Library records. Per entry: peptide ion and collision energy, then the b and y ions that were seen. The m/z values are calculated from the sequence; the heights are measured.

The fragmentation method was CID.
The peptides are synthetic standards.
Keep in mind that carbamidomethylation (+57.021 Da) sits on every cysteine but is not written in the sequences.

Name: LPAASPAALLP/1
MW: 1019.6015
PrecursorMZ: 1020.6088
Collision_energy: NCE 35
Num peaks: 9
353.218 20 b4
440.250 10 b5
484.313 120 y5
537.303 50 b6
581.366 30 y6
679.377 70 b8
792.461 380 b9
810.472 120 y9
905.545 999 b10

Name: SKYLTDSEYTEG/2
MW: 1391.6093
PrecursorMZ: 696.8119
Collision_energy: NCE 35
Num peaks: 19
205.082 47 y2
306.130 203 y3
398.198 16 b7²⁺
462.719 62 b8²⁺
469.193 281 y4
492.282 16 b4
544.251 94 b9²⁺
593.329 874 b5
594.775 484 b10²⁺
598.235 219 y5
653.296 62 y11²⁺
659.296 999 b11²⁺
685.268 156 y6
708.356 484 b6
795.388 203 b7
800.294 375 y7
924.431 656 b8
1087.494 796 b9
1188.542 687 b10

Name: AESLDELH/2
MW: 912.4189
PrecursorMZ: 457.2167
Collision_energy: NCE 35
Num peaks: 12
156.077 30 y1
201.087 420 b2
269.161 30 y2
288.119 80 b3
357.177 210 y6²⁺
398.203 50 y3
401.203 50 b4
421.698 20 y7²⁺
513.230 220 y4
516.230 20 b5
626.314 110 y5
713.346 999 y6

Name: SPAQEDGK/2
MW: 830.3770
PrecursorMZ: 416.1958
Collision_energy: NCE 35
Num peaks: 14
185.092 200 b2
204.134 375 y2
256.129 100 b3
288.635 50 y5²⁺
319.161 75 y3
324.153 200 y6²⁺
372.680 999 y7²⁺
384.188 200 b4
448.204 200 y4
513.230 75 b5
576.262 300 y5
628.257 575 b6
647.299 624 y6
685.279 50 b7

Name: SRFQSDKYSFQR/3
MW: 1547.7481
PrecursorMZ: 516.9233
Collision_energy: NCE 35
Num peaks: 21
175.119 50 y1
244.140 80 b2
303.178 60 y2
350.674 100 y5²⁺
391.209 50 b3
414.722 310 y6²⁺
425.214 20 b7²⁺
450.246 280 y3
472.235 30 y7²⁺
506.746 490 b8²⁺
519.267 60 b4
537.278 999 y4
550.262 30 b9²⁺
606.299 140 b5
623.796 30 b10²⁺
653.315 90 y10²⁺
687.826 20 b11²⁺
700.341 799 y5
721.326 599 b6
828.436 30 y6
849.421 190 b7

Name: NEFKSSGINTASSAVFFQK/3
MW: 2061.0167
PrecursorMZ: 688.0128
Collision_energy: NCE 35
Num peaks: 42
244.093 110 b2
260.132 20 b4²⁺
275.171 60 y2
370.211 20 y6²⁺
391.161 120 b3
422.240 390 y3
432.217 40 b8²⁺
457.243 70 y8²⁺
489.238 90 b9²⁺
492.761 40 y9²⁺
519.256 60 b4
539.762 320 b10²⁺
543.285 120 y10²⁺
569.308 699 y4
575.280 340 b11²⁺
600.306 80 y11²⁺
606.288 50 b5
618.796 300 b12²⁺
656.848 160 y12²⁺
662.312 170 b13²⁺
668.377 679 y5
693.320 20 b6
697.831 120 b14²⁺
728.875 60 y14²⁺
739.414 549 y6
747.365 549 b15²⁺
750.342 40 b7
772.391 90 y15²⁺
820.899 430 b16²⁺
826.446 290 y7
836.439 60 y16²⁺
863.426 200 b8
894.434 110 b17²⁺
909.973 300 y17²⁺
913.478 999 y8
958.463 420 b18²⁺
977.469 90 b9
984.515 160 y9
1078.516 30 b10
1085.563 40 y10
1149.553 30 b11
1199.605 10 y11

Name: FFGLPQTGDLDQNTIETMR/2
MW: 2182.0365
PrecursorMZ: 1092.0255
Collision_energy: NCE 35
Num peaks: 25
352.166 30 b3
407.207 30 y3
465.250 10 b4
536.250 60 y4
649.334 20 y5
690.361 20 b6
750.381 30 y6
848.430 10 b8
859.904 999 y15²⁺
864.424 40 y7
916.446 50 y16²⁺
944.957 80 y17²⁺
963.457 20 b9
992.483 80 y8
1018.491 30 y18²⁺
1076.541 30 b10
1107.510 70 y9
1191.568 30 b11
1220.594 60 y10
1319.627 20 b12
1335.621 30 y11
1392.642 90 y12
1493.690 80 y13
1647.801 20 b15
1718.801 180 y15

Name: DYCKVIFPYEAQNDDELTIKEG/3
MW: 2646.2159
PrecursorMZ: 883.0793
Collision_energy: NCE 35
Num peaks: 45
333.177 210 y3
390.191 30 b6²⁺
439.128 30 b3
446.261 80 y4
452.735 20 y8²⁺
510.248 20 y9²⁺
512.252 20 b8²⁺
547.309 120 y5
567.223 30 b4
593.784 30 b9²⁺
631.299 40 y11²⁺
658.305 40 b10²⁺
660.393 70 y6
666.292 70 b5
693.824 90 b11²⁺
731.339 40 y13²⁺
757.853 40 b12²⁺
779.376 420 b6
789.435 90 y7
812.870 60 y14²⁺
814.874 80 b13²⁺
861.397 539 y15²⁺
872.388 40 b14²⁺
904.462 30 y8
926.444 400 b7
929.901 40 b15²⁺
934.931 509 y16²⁺
991.473 40 y17²⁺
994.423 90 b16²⁺
1019.489 70 y9
1023.497 20 b8
1041.007 20 y18²⁺
1050.965 260 b17²⁺
1101.488 200 b18²⁺
1105.055 20 y19²⁺
1133.532 90 y10
1158.031 999 b19²⁺
1185.070 10 y20²⁺
1186.560 40 b9
1222.078 380 b20²⁺
1261.591 30 y11
1286.599 20 b21²⁺
1315.603 40 b10
1332.628 30 y12
1386.640 30 b11

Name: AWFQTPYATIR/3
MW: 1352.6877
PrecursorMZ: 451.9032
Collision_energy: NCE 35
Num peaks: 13
230.648 272 y4²⁺
258.124 999 b2
360.706 454 y6²⁺
389.251 272 y3
405.192 91 b3
411.229 182 y7²⁺
460.288 363 y4
475.259 91 y8²⁺
533.251 272 b4
548.793 182 y9²⁺
623.351 182 y5
634.298 454 b5
720.404 91 y6

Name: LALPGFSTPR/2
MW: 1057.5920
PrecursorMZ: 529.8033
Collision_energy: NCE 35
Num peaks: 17
185.128 140 b2
272.172 20 y2
298.213 200 b3
373.219 20 y3
381.201 619 y7²⁺
395.265 60 b4
437.743 589 y8²⁺
452.287 10 b5
460.251 50 y4
473.261 20 y9²⁺
599.355 30 b6
607.320 60 y5
664.341 40 y6
686.387 20 b7
761.394 999 y7
787.435 10 b8
874.478 50 y8

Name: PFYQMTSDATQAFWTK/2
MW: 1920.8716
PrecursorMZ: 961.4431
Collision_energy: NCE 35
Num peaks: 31
408.192 70 b3
434.240 240 y3
476.748 20 y8²⁺
536.250 210 b4
577.777 20 y10²⁺
581.308 300 y4
652.345 270 y5
667.291 200 b5
693.822 20 y12²⁺
757.851 40 y13²⁺
768.339 150 b6
780.404 220 y6
839.383 150 y14²⁺
855.371 120 b7
881.452 340 y7
912.917 80 y15²⁺
952.489 819 y8
970.398 130 b8
1041.435 130 b9
1067.516 400 y9
1142.482 100 b10
1154.548 629 y10
1255.595 999 y11
1270.541 140 b11
1341.578 160 b12
1386.636 559 y12
1488.646 330 b13
1514.694 210 y13
1674.726 150 b14
1677.758 190 y14
1775.773 60 b15

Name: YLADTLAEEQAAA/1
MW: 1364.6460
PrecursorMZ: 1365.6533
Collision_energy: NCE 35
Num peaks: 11
618.273 10 y6
677.350 30 b6
689.310 20 y7
748.388 60 b7
877.430 100 b8
903.442 20 y9
1006.473 120 b9
1018.469 20 y10
1134.531 230 b10
1205.568 899 b11
1276.606 999 b12

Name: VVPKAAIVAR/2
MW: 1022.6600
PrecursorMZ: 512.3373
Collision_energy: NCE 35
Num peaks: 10
199.144 20 b2
364.742 20 y7²⁺
413.269 999 y8²⁺
458.309 10 y4
462.803 20 y9²⁺
495.329 20 b5
529.346 30 y5
600.383 150 y6
728.478 10 y7
825.531 100 y8